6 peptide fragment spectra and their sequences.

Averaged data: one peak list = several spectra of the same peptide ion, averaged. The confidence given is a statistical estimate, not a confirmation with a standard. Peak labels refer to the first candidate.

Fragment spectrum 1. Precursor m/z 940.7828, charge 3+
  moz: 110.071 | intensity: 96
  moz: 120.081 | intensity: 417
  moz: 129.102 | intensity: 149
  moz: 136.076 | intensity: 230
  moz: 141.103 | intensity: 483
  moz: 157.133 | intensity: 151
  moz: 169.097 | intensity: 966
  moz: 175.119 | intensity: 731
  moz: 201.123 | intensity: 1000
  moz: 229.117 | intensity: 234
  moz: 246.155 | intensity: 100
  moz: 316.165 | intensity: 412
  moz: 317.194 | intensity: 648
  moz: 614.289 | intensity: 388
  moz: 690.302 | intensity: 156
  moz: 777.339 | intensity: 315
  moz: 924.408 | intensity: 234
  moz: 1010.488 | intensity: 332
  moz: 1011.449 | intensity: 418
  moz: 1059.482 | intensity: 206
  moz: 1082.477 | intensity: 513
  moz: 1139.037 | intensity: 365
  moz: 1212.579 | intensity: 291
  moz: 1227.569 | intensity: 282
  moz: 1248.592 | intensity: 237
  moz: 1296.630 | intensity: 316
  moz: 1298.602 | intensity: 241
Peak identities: 120.081 imm(F); 136.076 imm(Y); 141.103 internal PA-28; 169.097 internal PA; 175.119 y1; 201.123 a2; 229.117 b2; 246.155 y2; 316.165 internal PAF; 317.194 y3; 690.302 y6; 777.339 y7; 924.408 y8; 1011.449 y9; 1059.482 y20-17(2+); 1082.477 y10; 1139.037 y22(2+); 1212.579 y23(2+); 1227.569 b12; 1296.630 y25(2+)
Interpretation: EVPAFAADAIGYLDAIVASFSEEDAAR and a sodium ion in place of a proton (+21.982 Da), position not fixed by the fragments - 0.90
Protein match: Adenylosuccinate lyase (purB, P0AB89)

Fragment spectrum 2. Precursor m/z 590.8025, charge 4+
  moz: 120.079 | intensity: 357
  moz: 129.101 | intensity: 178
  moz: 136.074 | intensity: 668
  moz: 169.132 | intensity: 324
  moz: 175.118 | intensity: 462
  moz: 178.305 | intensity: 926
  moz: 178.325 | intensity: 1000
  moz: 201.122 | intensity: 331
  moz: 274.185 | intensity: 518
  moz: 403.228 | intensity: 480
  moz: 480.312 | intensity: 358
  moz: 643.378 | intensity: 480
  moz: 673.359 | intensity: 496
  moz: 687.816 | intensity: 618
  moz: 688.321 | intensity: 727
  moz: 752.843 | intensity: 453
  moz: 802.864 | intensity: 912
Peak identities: 136.074 imm(Y); 175.118 y1; 274.185 y2; 403.228 y3; 480.312 internal PVVAL; 643.378 b6; 673.359 y6; 687.816 y11(2+); 688.321 y11(2+) iso1; 802.864 y13(2+)
Interpretation: YPVVALITEWRDEN[Deamidated]GNVEVR - 0.90
Modifications: deamidation on N14; Protein match: CTP synthase (pyrG, P0A7E5)

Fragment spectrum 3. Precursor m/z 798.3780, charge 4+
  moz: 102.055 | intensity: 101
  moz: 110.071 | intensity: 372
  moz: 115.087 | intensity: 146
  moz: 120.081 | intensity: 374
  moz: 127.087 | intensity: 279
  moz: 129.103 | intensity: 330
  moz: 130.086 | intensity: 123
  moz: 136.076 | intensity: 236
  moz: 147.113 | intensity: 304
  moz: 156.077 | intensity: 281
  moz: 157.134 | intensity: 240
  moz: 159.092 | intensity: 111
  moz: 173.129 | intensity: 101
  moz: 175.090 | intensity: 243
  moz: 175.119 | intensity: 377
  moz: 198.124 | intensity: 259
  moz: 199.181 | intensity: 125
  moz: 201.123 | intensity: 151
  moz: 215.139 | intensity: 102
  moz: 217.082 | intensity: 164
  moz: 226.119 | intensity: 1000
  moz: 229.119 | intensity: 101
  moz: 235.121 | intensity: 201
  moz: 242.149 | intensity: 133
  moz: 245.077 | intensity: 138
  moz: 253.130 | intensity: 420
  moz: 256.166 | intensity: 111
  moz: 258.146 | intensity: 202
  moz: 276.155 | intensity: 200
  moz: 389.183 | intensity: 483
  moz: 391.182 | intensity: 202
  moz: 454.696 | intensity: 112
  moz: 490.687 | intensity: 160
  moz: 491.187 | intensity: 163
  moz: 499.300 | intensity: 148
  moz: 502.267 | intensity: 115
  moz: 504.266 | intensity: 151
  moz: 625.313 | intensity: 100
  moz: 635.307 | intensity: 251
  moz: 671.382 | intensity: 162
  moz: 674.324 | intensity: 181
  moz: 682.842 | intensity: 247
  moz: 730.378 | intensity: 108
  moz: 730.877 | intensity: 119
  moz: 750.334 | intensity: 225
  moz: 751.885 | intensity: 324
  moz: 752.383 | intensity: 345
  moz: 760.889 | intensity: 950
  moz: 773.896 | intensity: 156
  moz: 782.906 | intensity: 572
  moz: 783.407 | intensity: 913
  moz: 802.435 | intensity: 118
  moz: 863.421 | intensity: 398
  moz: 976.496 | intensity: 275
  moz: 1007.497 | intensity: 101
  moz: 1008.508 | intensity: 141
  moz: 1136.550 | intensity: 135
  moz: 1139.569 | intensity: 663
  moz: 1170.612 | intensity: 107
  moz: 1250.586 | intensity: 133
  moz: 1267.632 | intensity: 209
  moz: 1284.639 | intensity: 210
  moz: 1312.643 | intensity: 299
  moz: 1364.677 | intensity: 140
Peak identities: 102.055 imm(E); 110.071 imm(H); 120.081 imm(F); 129.103 y1-18; 130.086 y1-17; 136.076 imm(Y); 147.113 y1; 256.166 internal ALA; 258.146 y2-18; 276.155 y2; 389.183 internal PQY; 391.182 y3; 502.267 internal PQYI; 504.266 y4; 625.313 y10-18(2+); 635.307 y5; 674.324 y11-17(2+); 682.842 y11(2+); 730.378 internal PQYILD; 750.334 y6; 863.421 y7; 976.496 y8; 1139.569 y9; 1250.586 y10-17; 1267.632 y10; 1364.677 y11
Interpretation: FDGNHFYFIAPDALAM[Oxidation]PQYILDMLDEK - 0.90
Modifications: oxidation on M16

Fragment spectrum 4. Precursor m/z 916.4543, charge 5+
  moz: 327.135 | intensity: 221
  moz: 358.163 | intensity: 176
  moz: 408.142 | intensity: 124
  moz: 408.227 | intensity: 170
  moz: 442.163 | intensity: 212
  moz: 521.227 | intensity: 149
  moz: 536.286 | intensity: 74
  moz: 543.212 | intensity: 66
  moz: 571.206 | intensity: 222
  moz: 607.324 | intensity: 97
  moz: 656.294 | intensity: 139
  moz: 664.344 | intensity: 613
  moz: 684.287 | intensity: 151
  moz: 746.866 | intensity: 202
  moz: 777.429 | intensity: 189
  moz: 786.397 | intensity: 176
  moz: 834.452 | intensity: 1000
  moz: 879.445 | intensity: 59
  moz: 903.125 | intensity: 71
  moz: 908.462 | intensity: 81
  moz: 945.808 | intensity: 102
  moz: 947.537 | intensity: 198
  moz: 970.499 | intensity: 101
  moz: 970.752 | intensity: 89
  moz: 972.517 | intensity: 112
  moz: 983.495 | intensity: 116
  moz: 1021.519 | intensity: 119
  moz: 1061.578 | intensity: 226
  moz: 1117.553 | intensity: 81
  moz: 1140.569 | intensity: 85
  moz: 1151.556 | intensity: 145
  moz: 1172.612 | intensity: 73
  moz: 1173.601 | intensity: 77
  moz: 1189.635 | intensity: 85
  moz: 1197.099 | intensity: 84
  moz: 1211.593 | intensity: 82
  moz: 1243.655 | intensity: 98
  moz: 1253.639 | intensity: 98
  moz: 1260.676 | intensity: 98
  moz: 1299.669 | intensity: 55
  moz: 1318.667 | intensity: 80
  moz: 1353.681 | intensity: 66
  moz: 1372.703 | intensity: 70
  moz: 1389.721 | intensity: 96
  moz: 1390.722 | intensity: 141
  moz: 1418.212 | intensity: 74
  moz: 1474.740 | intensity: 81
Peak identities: 327.135 b2; 358.163 internal DEL; 408.142 internal YDE; 408.227 y4; 442.163 b3; 521.227 internal YDEL; 536.286 y5; 543.212 a4; 571.206 b4; 607.324 y6; 656.294 a5; 664.344 y7; 684.287 b5; 777.429 y8; 834.452 y9; 947.537 y10; 1061.578 y11; 1172.612 y12-17; 1173.601 y12-17 iso1; 1189.635 y12; 1243.655 y13-17; 1260.676 y13; 1372.703 y14-17; 1389.721 y14; 1390.722 y14 iso1
Interpretation: YYDELPTEGNEHGQAFRDVELEKELLIEAQNLGLGAQFGGK - 0.90
Modifications: none; Protein match: Fumarate hydratase class I, aerobic (fumA, P0AC33)

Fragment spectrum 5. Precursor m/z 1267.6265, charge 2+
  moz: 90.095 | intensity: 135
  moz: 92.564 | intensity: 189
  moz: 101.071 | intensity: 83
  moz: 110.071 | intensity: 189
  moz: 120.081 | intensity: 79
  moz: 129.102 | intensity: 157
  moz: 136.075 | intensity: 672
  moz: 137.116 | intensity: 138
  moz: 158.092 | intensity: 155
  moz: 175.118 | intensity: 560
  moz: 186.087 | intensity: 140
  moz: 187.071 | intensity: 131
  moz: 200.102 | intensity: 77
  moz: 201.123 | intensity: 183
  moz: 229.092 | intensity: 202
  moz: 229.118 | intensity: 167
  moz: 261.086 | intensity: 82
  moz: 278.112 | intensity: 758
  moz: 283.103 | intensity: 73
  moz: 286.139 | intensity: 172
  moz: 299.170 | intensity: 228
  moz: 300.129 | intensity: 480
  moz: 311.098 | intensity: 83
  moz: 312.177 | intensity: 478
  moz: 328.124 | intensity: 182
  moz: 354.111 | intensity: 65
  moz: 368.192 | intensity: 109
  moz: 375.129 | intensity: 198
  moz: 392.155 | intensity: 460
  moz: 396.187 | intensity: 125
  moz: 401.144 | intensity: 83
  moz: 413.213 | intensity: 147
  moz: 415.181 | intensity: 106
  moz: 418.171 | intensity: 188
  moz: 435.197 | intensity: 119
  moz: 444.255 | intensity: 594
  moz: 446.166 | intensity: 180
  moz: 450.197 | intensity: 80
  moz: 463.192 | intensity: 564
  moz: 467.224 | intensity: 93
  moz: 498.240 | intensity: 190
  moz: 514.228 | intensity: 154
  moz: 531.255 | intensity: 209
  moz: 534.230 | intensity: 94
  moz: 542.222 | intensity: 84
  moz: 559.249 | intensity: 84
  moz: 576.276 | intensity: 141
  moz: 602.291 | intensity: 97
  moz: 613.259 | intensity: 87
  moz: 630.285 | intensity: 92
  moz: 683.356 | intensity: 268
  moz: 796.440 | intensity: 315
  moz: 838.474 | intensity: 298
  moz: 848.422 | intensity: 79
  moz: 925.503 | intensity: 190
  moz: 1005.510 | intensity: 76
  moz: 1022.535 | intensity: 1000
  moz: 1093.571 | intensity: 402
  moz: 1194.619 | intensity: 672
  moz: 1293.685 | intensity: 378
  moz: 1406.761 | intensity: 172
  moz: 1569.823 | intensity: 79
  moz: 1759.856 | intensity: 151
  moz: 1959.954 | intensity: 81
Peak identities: 101.071 imm(Q); 110.071 imm(H); 136.075 imm(Y); 158.092 y1-17; 175.118 y1; 186.087 internal NA; 187.071 internal GE; 200.102 internal AQ; 201.123 internal VT; 229.092 internal NN; 261.086 b2-17; 278.112 b2; 299.170 internal NAL; 300.129 internal NNA; 312.177 y2; 354.111 internal SCY; 375.129 b3-17; 392.155 b3; 413.213 internal NNAL; 435.197 a4; 446.166 b4-17; 463.192 b4; 498.240 y4; 559.249 b5-17; 576.276 b5; 630.285 b6-17; 683.356 y6; 796.440 y7; 1005.510 y9-17; 1022.535 y9; 1093.571 y10; 1194.619 y11; 1293.685 y12; 1406.761 y13; 1569.823 y14
Interpretation: YNNALAQSCYLVTAPELGKGEHR - 0.99
Modifications: none; Protein match: Ion-translocating oxidoreductase complex subunit G (rsxG, P77285)

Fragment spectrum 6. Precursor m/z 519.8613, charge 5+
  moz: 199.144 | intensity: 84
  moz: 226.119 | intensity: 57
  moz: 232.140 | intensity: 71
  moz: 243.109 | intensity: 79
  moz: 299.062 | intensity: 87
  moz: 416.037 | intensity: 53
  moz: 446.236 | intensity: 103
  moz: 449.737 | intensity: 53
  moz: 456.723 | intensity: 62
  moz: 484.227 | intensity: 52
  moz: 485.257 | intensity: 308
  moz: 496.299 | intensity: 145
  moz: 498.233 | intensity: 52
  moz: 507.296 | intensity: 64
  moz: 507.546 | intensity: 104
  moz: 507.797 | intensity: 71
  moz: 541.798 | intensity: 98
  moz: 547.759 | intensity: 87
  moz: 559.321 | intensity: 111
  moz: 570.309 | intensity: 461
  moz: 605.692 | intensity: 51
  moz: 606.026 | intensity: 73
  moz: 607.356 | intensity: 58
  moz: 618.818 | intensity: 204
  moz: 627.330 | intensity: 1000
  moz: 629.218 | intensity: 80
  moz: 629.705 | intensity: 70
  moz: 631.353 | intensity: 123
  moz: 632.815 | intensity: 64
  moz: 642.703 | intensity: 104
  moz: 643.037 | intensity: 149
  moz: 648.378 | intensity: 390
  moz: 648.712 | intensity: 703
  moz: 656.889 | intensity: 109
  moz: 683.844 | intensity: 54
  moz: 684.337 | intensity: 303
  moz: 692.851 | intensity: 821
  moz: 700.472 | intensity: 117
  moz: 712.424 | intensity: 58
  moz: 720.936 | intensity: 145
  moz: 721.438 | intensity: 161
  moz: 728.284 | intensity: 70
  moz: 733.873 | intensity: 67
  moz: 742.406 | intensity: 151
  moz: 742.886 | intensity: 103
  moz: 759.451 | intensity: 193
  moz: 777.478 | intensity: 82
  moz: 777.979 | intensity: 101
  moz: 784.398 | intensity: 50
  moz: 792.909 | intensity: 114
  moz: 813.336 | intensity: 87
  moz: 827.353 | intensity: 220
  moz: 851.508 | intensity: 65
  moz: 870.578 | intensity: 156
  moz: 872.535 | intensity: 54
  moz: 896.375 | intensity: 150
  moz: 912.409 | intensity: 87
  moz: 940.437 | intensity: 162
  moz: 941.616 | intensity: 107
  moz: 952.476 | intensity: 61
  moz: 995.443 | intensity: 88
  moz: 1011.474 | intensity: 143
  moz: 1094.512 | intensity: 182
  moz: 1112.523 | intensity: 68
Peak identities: 199.144 b2; 449.737 y7(2+); 485.257 y8(2+); 496.299 y4; 541.798 y9(2+); 547.759 b11-18(2+); 570.309 y10(2+); 618.818 y11-17(2+); 627.330 y11(2+); 683.844 y12-18(2+); 684.337 y12-17(2+); 692.851 y12(2+); 733.873 y13-17(2+); 784.398 y14-17(2+); 792.909 y14(2+); 827.353 b8; 940.437 b9; 952.476 y8-17; 1011.474 b10; 1094.512 b11-18; 1112.523 b11
Interpretation: VVGDHMGMLATVMNGLAMRDALHR - 0.99
Modifications: none; Protein match: Uridylate kinase (pyrH, P0A7E9)

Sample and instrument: The sample was obtained from Escherichia coli. Fragmentation mode: HCD.